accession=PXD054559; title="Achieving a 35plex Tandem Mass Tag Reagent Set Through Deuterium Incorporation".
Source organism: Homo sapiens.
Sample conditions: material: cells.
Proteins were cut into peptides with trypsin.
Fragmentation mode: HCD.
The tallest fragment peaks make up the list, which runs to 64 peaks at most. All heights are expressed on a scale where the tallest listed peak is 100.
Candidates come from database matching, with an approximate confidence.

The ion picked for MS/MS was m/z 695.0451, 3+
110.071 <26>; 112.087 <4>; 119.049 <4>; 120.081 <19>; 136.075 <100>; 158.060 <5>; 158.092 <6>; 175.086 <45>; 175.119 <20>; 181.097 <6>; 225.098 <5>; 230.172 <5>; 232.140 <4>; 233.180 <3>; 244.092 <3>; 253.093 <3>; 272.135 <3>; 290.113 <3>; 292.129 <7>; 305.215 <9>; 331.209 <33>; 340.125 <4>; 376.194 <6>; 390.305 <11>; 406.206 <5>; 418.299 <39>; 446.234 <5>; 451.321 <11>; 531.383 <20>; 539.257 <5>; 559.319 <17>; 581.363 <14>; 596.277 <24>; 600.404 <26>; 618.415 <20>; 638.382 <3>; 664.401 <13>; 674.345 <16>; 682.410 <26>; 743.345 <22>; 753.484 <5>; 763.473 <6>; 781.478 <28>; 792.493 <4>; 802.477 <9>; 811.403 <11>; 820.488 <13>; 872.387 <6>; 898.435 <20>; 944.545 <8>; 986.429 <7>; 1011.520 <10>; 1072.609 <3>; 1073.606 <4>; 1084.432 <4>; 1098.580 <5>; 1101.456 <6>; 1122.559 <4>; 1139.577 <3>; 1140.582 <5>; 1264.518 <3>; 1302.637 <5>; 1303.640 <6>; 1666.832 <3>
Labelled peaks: imm H = 110.071, imm R-NH3 = 112.087, imm Y = 136.075, y(1)-NH3 = 158.092, y(1) = 175.119, internal SH = 225.098, y(2) = 232.140, internal HD = 253.093, internal YQ = 292.129, tag ion = 305.215, y(3) = 331.209, internal SHD = 340.125, a(1) = 390.305, y(7)++ = 406.206, b(1) = 418.299, y(4) = 446.234, y(5) = 559.319, b(2) = 581.363, b(3)-H2O = 664.401, y(6) = 674.345, b(3) = 682.410, a(4) = 753.484, b(4)-H2O = 763.473, b(4) = 781.478, y(7) = 811.403, y(8) = 898.435, b(5) = 944.545, y(9) = 1011.520, y(10)-NH3 = 1122.559, y(10) = 1139.577, y(10) isotope = 1140.582, y(11) = 1302.637, y(11) isotope = 1303.640
Interpretation: [+304.2071]-IYTVYQLSHDIDVGR
Probability correct: 0.99
Modified residues: a TMTpro tag on the N-terminus
Elemental formula: C88[13C]7H148N22[15N]2O28
Theoretical neutral mass: 2082.1070 Da
Protein match: tRNA (32-2'-O)-methyltransferase regulator THADA (THADA, Q6YHU6)
Position in protein: 773-787
Organism: Homo sapiens
Residues the ladder does not order: none